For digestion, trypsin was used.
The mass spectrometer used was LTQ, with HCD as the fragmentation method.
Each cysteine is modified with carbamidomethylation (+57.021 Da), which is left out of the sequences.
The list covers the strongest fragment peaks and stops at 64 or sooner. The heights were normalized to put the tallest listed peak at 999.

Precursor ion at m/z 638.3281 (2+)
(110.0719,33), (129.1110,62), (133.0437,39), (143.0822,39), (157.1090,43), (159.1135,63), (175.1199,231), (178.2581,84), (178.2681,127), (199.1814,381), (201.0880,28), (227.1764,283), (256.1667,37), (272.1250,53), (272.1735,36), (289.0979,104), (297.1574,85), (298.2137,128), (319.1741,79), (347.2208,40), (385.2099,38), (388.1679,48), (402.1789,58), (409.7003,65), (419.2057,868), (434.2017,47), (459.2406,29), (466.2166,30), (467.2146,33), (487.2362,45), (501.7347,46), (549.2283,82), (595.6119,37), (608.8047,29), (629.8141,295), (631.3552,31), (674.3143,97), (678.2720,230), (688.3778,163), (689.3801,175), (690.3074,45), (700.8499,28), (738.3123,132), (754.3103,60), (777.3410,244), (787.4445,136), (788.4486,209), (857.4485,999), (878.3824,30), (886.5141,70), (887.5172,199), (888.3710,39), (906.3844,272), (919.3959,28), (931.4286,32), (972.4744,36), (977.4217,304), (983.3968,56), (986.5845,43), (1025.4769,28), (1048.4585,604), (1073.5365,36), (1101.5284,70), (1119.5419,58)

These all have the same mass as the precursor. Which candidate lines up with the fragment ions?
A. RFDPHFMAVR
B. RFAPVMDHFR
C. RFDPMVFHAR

A, i.e. RFDPHFMAVR. The counts of b and y ions that match are 9 for A, 5 for B and 6 for C.

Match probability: 0.99
Assigned peaks:
m/z 110.0719: H immonium
m/z 129.1110: a1
m/z 157.1090: y1-H2O
m/z 175.1199: y1
m/z 402.1789: b3-NH3
m/z 419.2057: b3
m/z 459.2406: y4-NH3
m/z 466.2166: b7++
m/z 501.7347: b8++
m/z 629.8141: prec-NH3++
m/z 857.4485: y7
m/z 931.4286: b7
m/z 972.4744: y8
m/z 1073.5365: a9
m/z 1101.5284: b9
m/z 1119.5419: y9
Likely co-fragmented peptide: LLAAEVEDDSGR/2 at m/z 637.82, with b2 227.1764, b3 298.2137, y3 319.1741, y4 434.2017, y5 549.2283, y6 678.2720, y7 777.3410, y8 906.3844, y9 977.4217, y10 1048.4585